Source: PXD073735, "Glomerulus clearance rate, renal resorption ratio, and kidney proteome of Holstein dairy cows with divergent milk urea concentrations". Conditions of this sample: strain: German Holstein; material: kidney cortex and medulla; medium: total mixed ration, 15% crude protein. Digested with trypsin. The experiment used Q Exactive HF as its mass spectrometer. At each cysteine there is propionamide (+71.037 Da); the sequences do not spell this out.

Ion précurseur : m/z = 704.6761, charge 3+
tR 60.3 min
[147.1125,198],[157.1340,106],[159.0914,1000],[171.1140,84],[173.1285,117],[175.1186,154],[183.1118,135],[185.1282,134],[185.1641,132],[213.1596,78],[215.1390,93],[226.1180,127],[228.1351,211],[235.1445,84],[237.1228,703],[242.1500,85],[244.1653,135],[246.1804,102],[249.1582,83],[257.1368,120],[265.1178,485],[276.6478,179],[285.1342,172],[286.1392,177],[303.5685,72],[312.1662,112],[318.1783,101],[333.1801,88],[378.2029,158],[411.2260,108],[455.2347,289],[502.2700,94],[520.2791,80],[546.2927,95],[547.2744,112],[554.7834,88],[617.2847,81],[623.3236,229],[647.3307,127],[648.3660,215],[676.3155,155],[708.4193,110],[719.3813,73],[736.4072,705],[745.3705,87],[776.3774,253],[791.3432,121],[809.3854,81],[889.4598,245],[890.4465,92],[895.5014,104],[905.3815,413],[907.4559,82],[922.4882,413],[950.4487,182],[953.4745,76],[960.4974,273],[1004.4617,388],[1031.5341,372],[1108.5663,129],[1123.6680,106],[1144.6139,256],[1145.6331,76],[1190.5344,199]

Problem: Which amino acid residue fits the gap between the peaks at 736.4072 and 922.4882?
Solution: A gap of 186.0810 fits tryptophan (W), residue mass 186.0793.

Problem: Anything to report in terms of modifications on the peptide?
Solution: Yes. Modification entry: deamidation on Q13.

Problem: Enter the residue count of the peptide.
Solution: Length: 18 residues.

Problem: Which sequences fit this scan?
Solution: RSPNPALWWVNDQ(deam)GDEVK [confident]

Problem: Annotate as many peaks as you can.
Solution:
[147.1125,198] [y1],[157.1340,106] [internal AL-CO],[159.0914,1000] [imm(W)],[171.1140,84] [?],[173.1285,117] [?],[175.1186,154] [?],[183.1118,135] [?],[185.1282,134] [internal AL],[185.1641,132] [?],[213.1596,78] [?],[215.1390,93] [?],[226.1180,127] [?],[228.1351,211] [?],[235.1445,84] [?],[237.1228,703] [?],[242.1500,85] [?],[244.1653,135] [?],[246.1804,102] [y2],[249.1582,83] [?],[257.1368,120] [?],[265.1178,485] [?],[276.6478,179] [b5++],[285.1342,172] [?],[286.1392,177] [?],[303.5685,72] [?],[312.1662,112] [b6++],[318.1783,101] [?],[333.1801,88] [?],[378.2029,158] [?],[411.2260,108] [?],[455.2347,289] [b4],[502.2700,94] [?],[520.2791,80] [?],[546.2927,95] [?],[547.2744,112] [y5],[554.7834,88] [b9++],[617.2847,81] [?],[623.3236,229] [b6],[647.3307,127] [?],[648.3660,215] [?],[676.3155,155] [y6],[708.4193,110] [a7],[719.3813,73] [b7-NH3],[736.4072,705] [b7],[745.3705,87] [?],[776.3774,253] [?],[791.3432,121] [y7],[809.3854,81] [?],[889.4598,245] [?],[890.4465,92] [?],[895.5014,104] [?],[905.3815,413] [y8],[907.4559,82] [?],[922.4882,413] [b8],[950.4487,182] [?],[953.4745,76] [?],[960.4974,273] [?],[1004.4617,388] [y9],[1031.5341,372] [?],[1108.5663,129] [b9],[1123.6680,106] [?],[1144.6139,256] [?],[1145.6331,76] [?],[1190.5344,199] [y10]

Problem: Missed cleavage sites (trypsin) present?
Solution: No cut occurred after R1, so the count is 1.